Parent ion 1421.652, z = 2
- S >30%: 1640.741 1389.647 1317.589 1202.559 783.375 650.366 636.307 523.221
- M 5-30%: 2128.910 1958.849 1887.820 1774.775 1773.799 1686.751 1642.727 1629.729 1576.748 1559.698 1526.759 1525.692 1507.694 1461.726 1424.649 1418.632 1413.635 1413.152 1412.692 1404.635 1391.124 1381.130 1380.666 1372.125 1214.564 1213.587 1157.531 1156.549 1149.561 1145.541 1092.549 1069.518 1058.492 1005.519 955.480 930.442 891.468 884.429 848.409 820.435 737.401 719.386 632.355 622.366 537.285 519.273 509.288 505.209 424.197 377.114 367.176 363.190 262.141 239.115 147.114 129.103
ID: HTGAGILSM[+15.9949]ANSGPNTN[+0.9840]GSQFFIC[+57.0215]TDK, probability 99%
Formula: C119H184N34O43S2 | Calculated mass: 2841.2698 Da | Explained intensity: 81% | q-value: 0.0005
Interpreted peaks:
1202.559: y10
523.221: y4
636.307: y5
1389.647: p-64^2+
1317.589: y11
783.375: y6
650.366: b7
1640.741: b17
930.442: y7
537.285: b6
1413.152: p-17^2+
1576.748: b17-64
363.190: y3
239.115: b2
1686.751: y15
1069.518: b11
509.288: a6
1629.729: y14
1773.799: y16
1418.632: y12
519.273: b6-18
737.401: b8
262.141: y2
632.355: b7-18
1156.549: b12
1145.541: y9
955.480: b10
1005.519: b11-64
1092.549: b12-64
367.176: b4
1461.726: b16-64
424.197: b5
1424.649: b15
129.103: y1-18
719.386: b8-18
1958.849: y18
1058.492: y8
884.429: b9
891.468: b10-64
147.114: y1
1887.820: y17
1507.694: b16-18
505.209: y4-18
377.114: internal-C[+57.0215]TD
820.435: b9-64

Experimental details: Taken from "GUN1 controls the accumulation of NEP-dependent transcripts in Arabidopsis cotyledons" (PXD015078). The sample was taken from Arabidopsis thaliana. Sample conditions: strain: Col-0; genotype: wild type; material: seedlings (cotyledons); treatment: lincomycin; time: 6 days after sowing; extract: soluble protein fraction. Proteins were proteolysed with trypsin. The experiment used Q Exactive as its mass spectrometer.